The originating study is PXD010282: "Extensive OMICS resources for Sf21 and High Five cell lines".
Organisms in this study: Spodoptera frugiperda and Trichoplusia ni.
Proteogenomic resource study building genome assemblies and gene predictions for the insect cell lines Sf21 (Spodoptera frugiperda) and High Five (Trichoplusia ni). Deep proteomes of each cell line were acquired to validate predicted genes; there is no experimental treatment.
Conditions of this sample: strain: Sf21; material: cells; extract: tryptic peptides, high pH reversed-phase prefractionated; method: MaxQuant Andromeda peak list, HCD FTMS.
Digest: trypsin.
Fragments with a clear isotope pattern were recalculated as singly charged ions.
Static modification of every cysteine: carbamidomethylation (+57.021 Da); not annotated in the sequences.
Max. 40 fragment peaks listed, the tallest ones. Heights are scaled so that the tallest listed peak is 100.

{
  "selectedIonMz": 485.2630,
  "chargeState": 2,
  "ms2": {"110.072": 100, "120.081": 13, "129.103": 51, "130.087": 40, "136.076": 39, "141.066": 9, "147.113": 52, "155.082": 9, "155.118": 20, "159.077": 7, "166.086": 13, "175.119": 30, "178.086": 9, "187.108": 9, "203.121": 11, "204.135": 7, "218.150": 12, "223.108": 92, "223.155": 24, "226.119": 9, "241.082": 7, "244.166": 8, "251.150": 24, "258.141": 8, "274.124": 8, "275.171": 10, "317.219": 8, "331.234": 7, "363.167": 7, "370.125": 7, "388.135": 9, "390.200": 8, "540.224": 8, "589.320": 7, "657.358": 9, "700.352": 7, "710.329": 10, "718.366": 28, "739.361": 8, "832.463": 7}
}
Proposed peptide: HLCELGLK
Conf.: very strong
Elemental formula: C42H72N12O12S
Error: +0.1 ppm
Cleavages seen: 6 of 7
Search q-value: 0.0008
Observed mass: 968.511 Da
Matched peaks: imm. H at 110.072; y1-H2O at 129.103; y1-NH3 at 130.087; y1 at 147.113; a2 at 223.155; b2 at 251.150; y3 at 317.219; b4 at 540.224; b6 at 710.329; y7 at 832.463